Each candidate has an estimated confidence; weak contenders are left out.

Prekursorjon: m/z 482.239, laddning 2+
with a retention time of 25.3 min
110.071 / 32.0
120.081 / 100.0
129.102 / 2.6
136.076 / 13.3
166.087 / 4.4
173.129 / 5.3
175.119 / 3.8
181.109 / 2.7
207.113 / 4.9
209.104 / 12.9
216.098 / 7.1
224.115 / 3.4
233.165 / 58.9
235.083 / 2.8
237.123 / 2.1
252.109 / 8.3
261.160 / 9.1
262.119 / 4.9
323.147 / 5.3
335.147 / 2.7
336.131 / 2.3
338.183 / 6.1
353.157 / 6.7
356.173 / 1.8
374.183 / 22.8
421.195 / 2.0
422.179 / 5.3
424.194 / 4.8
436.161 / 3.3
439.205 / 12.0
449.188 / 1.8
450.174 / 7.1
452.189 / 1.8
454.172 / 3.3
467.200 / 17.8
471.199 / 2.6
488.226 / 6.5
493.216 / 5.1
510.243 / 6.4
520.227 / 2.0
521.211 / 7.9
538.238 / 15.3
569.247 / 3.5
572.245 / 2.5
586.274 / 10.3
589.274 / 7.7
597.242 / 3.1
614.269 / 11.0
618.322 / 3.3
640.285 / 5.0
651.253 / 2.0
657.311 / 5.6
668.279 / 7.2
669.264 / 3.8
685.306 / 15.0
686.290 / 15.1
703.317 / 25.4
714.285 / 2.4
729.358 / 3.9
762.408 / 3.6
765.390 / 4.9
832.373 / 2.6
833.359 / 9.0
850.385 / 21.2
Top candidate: IFNTNHAF [firm]
Modified residues: none; Theoretical neutral mass: 962.4610 Da; Explained intensity: 69%; Bonds covered: 7 of 7; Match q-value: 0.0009; Neutral mass: 962.463 Da; Order not shown by the fragments: none
Assigned peaks:
- H immonium, 110.071
- F immonium, 120.081
- y1, 166.087
- int HA-28, 181.109
- int HA, 209.104
- int NT, 216.098
- int NH-28, 224.115
- a2, 233.165
- y2, 237.123
- int NH, 252.109
- b2, 261.160
- int FN, 262.119
- int NHA, 323.147
- int TNH-18, 335.147
- int TNH, 353.157
- y3-18, 356.173
- y3, 374.183
- int TNHA, 424.194
- int NTNH, 467.200
- y4-17, 471.199
- y4, 488.226
- y5-17, 572.245
- y5, 589.274
- y6-18, 685.306
- y6-17, 686.290
- y6, 703.317
- y7-18, 832.373
- y7-17, 833.359
- y7, 850.385

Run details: The digest was prepared with trypsin. For these spectra the fragmentation method was HCD.